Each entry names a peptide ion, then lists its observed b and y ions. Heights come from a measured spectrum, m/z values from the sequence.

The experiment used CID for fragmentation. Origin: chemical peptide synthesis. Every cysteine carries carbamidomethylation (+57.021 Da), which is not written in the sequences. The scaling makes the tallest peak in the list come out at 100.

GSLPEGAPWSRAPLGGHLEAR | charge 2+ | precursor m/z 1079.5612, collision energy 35
355.198 ... 1 b4
375.199 ... 1 y3
488.283 ... 1 y4
510.783 ... 2 y10^2
588.833 ... 2 y11^2
612.299 ... 2 b7
625.342 ... 4 y5
632.349 ... 1 y12^2
682.363 ... 3 y6
709.352 ... 1 b8
710.373 ... 1 b14^2
725.389 ... 1 y13^2
739.385 ... 5 y7
773.916 ... 12 y14^2
809.434 ... 7 y15^2
835.924 ... 4 b17^2
837.945 ... 100 y16^2
852.469 ... 2 y8
892.466 ... 5 b18^2
895.431 ... 2 b9
949.521 ... 31 y9
950.992 ... 19 y18^2
956.987 ... 5 b19^2
992.505 ... 6 b20^2
1007.534 ... 6 y19^2
1020.559 ... 27 y10
1051.051 ... 6 y20^2
1138.564 ... 13 b11
1176.660 ... 2 y11
1209.601 ... 8 b12
1263.692 ... 2 y12
1419.738 ... 7 b14
1476.759 ... 4 b15
1533.781 ... 6 b16
1546.824 ... 3 y14
1670.840 ... 3 b17
1783.924 ... 3 b18
1912.966 ... 37 b19
1984.004 ... 10 b20

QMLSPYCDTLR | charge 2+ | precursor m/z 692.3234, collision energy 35
260.106 ... 7 b2
373.190 ... 12 b3
389.251 ... 4 y3
460.222 ... 8 b4
462.716 ... 31 y7^2
504.278 ... 9 y4
506.232 ... 22 y8^2
562.774 ... 2 y9^2
628.294 ... 5 y10^2
664.308 ... 27 y5
827.372 ... 5 y6
924.424 ... 100 y7
995.396 ... 1 b8
1011.456 ... 37 y8
1124.541 ... 20 y9
1209.528 ... 2 b10

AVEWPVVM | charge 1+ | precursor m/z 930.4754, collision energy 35
445.248 ... 58 y4
486.235 ... 10 b4
583.287 ... 7 b5
631.327 ... 26 y5
682.356 ... 33 b6
760.370 ... 4 y6
781.424 ... 100 b7

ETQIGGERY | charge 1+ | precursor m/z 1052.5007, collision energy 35
338.182 ... 11 y2
359.156 ... 3 b3
467.225 ... 3 y3
472.240 ... 1 b4
524.246 ... 3 y4
529.262 ... 1 b5
581.268 ... 6 y5
694.352 ... 7 y6
715.326 ... 3 b7
822.410 ... 6 y7
871.427 ... 66 b8
923.458 ... 100 y8

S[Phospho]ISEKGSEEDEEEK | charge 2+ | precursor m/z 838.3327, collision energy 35
276.155 ... 8 y2
281.090 ... 2 b2
405.198 ... 7 y3
497.164 ... 2 b4
534.241 ... 26 y4
590.254 ... 7 y10^2
636.237 ... 2 b11^2
649.268 ... 14 y5
654.776 ... 9 y11^2
682.281 ... 1 b6
698.292 ... 100 y12^2
700.759 ... 3 b12^2
754.834 ... 49 y13^2
765.280 ... 2 b13^2
769.313 ... 2 b7
778.310 ... 15 y6
898.355 ... 2 b8
907.353 ... 7 y7
994.385 ... 14 y8
1027.398 ... 3 b9
1051.406 ... 67 y9
1142.425 ... 9 b10
1179.501 ... 15 y10
1271.468 ... 3 b11
1308.544 ... 4 y11
1395.576 ... 2 y12
1400.510 ... 6 b12
1529.553 ... 5 b13

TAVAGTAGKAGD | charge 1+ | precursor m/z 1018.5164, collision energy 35
390.198 ... 3 y4
400.219 ... 2 b5
447.220 ... 17 y5
518.257 ... 11 y6
572.304 ... 8 b7
619.305 ... 3 y7
629.325 ... 7 b8
676.326 ... 21 y8
747.363 ... 24 y9
757.420 ... 26 b9
828.457 ... 100 b10
846.432 ... 15 y10
885.479 ... 25 b11

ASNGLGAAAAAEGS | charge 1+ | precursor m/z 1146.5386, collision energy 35
505.225 ... 2 y6
571.283 ... 4 b7
576.262 ... 8 y7
642.321 ... 11 b8
647.299 ... 4 y8
704.321 ... 16 y9
713.358 ... 21 b9
784.395 ... 41 b10
817.405 ... 3 y10
855.432 ... 50 b11
874.427 ... 8 y11
984.474 ... 100 b12
988.469 ... 9 y12
1041.496 ... 72 b13
1075.501 ... 1 y13